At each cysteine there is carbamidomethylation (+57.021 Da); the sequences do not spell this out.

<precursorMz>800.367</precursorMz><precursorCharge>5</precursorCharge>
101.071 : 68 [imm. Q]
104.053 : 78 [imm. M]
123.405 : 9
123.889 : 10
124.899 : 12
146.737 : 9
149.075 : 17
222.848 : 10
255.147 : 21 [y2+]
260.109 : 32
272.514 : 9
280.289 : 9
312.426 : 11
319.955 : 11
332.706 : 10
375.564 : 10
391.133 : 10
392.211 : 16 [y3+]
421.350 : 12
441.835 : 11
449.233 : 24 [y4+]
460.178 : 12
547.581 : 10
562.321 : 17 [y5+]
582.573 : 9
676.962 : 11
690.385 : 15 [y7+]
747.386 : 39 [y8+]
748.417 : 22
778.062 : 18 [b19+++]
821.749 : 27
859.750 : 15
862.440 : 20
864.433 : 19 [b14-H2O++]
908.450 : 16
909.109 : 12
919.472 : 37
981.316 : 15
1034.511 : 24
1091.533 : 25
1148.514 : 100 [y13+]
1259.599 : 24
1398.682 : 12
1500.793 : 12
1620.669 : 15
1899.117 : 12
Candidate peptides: {"EAELRRMQEMIARMQAQMQMQMQGGDGDGGALGHHV": "60%"}

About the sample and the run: This sample is of Homo sapiens origin. Frag. method: HCD.